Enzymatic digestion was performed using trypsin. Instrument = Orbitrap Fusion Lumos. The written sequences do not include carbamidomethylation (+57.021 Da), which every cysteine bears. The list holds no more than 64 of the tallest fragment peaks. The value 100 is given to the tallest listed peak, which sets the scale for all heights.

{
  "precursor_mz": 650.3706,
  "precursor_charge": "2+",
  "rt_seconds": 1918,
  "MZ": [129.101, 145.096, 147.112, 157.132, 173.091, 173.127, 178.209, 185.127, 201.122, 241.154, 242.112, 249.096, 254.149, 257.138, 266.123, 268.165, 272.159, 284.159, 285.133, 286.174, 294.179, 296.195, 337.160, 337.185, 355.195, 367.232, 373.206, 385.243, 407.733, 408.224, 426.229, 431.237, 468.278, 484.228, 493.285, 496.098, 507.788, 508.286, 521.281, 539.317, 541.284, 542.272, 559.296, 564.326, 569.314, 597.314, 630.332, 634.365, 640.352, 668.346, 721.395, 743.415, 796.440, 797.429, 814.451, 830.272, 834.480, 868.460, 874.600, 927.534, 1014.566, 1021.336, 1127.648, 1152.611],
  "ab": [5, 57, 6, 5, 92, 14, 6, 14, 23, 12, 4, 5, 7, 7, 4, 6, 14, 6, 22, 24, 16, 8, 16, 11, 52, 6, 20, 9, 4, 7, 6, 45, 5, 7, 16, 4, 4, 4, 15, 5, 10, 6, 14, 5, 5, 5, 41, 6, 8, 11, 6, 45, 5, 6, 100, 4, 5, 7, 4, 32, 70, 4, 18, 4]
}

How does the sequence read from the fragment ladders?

The neutral mass of the precursor (m/z 650.3706, 2+) is 1298.727 Da.

The y ions, taken from the C-terminus, build up from water plus a proton (19.018):
y1 147.112: +128.094 = K
y2 294.179: +147.067 = F
y3 431.237: +137.058 = H
y4 559.296: +128.059 = Q
y5 630.332: +71.036 = A
y6 743.415: +113.083 = L/I
y7 814.451: +71.036 = A
y8 927.534: +113.083 = L/I
y9 1014.566: +87.032 = S
y10 1127.648: +113.082 = L/I
Step from the last y ion to MH+: 172.09 = a gap that fits A + T (order open)

From the N-terminus, the b series, with one proton (1.007) as its origin:
b2 173.091: +172.084 = a gap that fits A + T (order open)
b3 286.174: +113.083 = L/I
b4 373.206: +87.032 = S

These singly charged ions give only part of the sequence: [gap 172.084]LSLALAQHFK. L is written for L/I.

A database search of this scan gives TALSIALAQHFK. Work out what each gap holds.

172.084 Da is TA, whose residues add up to 172.085.
Calculated mass 1298.735 Da; observed 1298.727 Da.

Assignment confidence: 0.99
Annotated peaks:
  147.112 y1
  294.179 y2
  431.237 y3
  559.296 y4
  630.332 y5
  743.415 y6
  814.451 y7
  407.733 y7 2+
  927.534 y8
  1014.566 y9
  507.788 y9 2+
  1127.648 y10
  564.326 y10 2+
  173.091 b2
  286.174 b3
  373.206 b4
  129.101 y1-H2O
  541.284 y4-H2O
  542.272 y4-NH3
  797.429 y7-NH3
  268.165 b3-H2O
  355.195 b4-H2O
  468.278 b5-H2O
  539.317 b6-H2O
  145.096 a2
  157.132 int. AL-CO
  173.127 int. LS-CO
  185.127 int. AL
  201.122 int. LS
  254.149 int. ALS-H2O
  257.138 int. HF-CO
  266.123 int. QH
  272.159 int. ALS
  285.133 int. HF
  337.160 int. AQH
  385.243 int. ALSI
  484.228 int. AQHF
  508.286 y9 2+ 13C